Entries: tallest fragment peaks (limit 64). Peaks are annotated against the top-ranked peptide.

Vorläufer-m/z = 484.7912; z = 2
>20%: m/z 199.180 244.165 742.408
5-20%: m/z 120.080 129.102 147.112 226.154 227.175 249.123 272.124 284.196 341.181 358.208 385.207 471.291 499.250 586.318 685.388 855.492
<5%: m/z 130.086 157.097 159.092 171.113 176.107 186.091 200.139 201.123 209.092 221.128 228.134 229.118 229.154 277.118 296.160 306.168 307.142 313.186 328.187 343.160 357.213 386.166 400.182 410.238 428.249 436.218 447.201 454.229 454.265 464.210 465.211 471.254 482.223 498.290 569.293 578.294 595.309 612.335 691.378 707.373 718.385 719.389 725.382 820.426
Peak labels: 742.408: y7, 199.180: a2, 244.165: y2, 855.492: y8, 227.175: b2, 272.124: GVD internal, 471.291: y4, 358.208: y3, 586.318: y5, 341.181: y3-NH3, 385.207: IGVD internal, 284.196: b3, 129.102: y1-H2O, 685.388: y6, 147.112: y1, 226.154: y2-H2O, 343.160: DLN internal, 171.113: IG internal, 201.123: DL-CO internal, 725.382: y7-NH3, 157.097: GV internal, 454.265: y4-NH3, 229.118: DL internal, 228.134: LN internal, 428.249: y8^2, 200.139: LN-CO internal, 130.086: y1-NH3, 569.293: y5-NH3, 498.290: b5, 328.187: VDL internal
Peptide call: IIGVDLNPK
Assignment confidence: firm
Other contenders: none
Modifications: none; Theoretical neutral mass: 967.5702 Da; Bonds covered: 8 of 8

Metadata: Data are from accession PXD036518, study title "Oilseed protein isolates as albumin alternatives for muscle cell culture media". Experimental condition: organism: Brassica napus; material: rapeseed protein isolate; extract: alkaline extraction, acid precipitation, soluble at pH 7.2, ultrafiltration 3 kDa. Proteins were subjected to digestion with trypsin. For these measurements the instrument was Orbitrap Exploris 480 and fragmentation was done by HCD.